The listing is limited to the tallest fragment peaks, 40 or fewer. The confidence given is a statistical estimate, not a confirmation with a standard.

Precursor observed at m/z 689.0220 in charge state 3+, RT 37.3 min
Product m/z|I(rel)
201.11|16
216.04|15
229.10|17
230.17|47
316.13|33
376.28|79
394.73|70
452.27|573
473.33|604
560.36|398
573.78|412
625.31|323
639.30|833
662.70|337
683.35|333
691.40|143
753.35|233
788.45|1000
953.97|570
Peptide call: [+229.1629]-K[+229.1629]GSGDY[+79.9663]MPMSPK[+229.1629] [0.99]
Theoretical neutral mass: 2064.0394 Da | Mass error: +2.3 ppm | Source protein: Insulin receptor substrate 1 (IRS1, P35568) | Protein positions: 627-638 | Neutral mass: 2064.044 Da | Order taken from the database: K1-D5
Fragment matches: int. MP-CO = 201.11 | immonium Y(ph) = 216.04 | int. MP = 229.10 | tag ion = 230.17 | int. PMS = 316.13 | y1 = 376.28 | y5²⁺ = 394.73 | b5²⁺ = 452.27 | y2 = 473.33 | y3 = 560.36 | b6²⁺ = 573.78 | b7²⁺ = 639.30 | parent-NH3³⁺ = 683.35 | y4 = 691.40 | b9²⁺ = 753.35 | y5 = 788.45

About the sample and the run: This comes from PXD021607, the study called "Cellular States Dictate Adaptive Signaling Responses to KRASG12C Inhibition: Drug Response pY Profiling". Organism of origin: Homo sapiens. The sample: material: KRAS G12C lung cancer cell lines; genotype: KRAS G12C; extract: phosphotyrosine peptide enrichment (anti-pY-1000 and IMAC). Protease used: trypsin. MS/MS acquired on Q Exactive.